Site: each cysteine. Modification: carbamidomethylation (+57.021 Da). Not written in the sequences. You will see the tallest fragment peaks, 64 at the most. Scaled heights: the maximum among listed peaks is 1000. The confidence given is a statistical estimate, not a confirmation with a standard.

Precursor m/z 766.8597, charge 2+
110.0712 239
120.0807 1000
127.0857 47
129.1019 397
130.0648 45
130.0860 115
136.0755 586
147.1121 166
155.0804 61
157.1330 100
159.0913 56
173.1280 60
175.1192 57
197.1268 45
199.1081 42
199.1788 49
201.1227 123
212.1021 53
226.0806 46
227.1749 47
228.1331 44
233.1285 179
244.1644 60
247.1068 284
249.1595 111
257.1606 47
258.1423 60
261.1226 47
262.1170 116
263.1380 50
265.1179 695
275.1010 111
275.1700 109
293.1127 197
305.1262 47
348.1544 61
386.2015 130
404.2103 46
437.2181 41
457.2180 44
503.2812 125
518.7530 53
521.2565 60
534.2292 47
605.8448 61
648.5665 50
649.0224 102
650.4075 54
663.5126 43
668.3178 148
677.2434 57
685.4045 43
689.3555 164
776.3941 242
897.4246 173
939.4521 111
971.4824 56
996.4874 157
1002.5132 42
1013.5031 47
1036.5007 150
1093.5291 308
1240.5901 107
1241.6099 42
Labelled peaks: y1+ = 147.1121 | y2+ = 275.1700 | y3+ = 404.2103 | y4+ = 503.2812 | y5+ = 689.3555 | y6+ = 776.3941 | y7+ = 939.4521 | y8+ = 1036.5007 | y8++ = 518.7530 | y9+ = 1093.5291 | y10+ = 1240.5901 | b2+ = 293.1127 | y1-H2O+ = 129.1019 | y1-NH3+ = 130.0860 | y2-H2O+ = 257.1606 | y2-NH3+ = 258.1423 | y3-H2O+ = 386.2015 | b2-H2O+ = 275.1010 | a2+ = 265.1179 | int(GP-CO) = 127.0857 | int(GP) = 155.0804 | int(PY-CO) = 233.1285 | int(PY) = 261.1226 | int(PYS) = 348.1544 | int(PYSW) = 534.2292 | immonium F = 120.0807 | immonium Y = 136.0755 | immonium W = 159.0913
Ranked matches:
1) EYFGPYSWVEQK (99%)
Error: +4.2 ppm
Share of listed intensity explained: 66%
Source protein: GPR158/179 extracellular domain-containing protein (MEDL_33437, A0A8S3SHR1)
Neutral mass: 1531.705 Da
Residues whose order the peaks leave open: E1-Y2

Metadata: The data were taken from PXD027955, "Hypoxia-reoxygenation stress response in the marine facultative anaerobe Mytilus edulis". Biological source: Mytilus edulis. Conditions of this sample: material: digestive gland mitochondria; extract: phosphoprotein enrichment; treatment: normoxic control. Cleaved with trypsin. The experiment used Q Exactive as its mass spectrometer.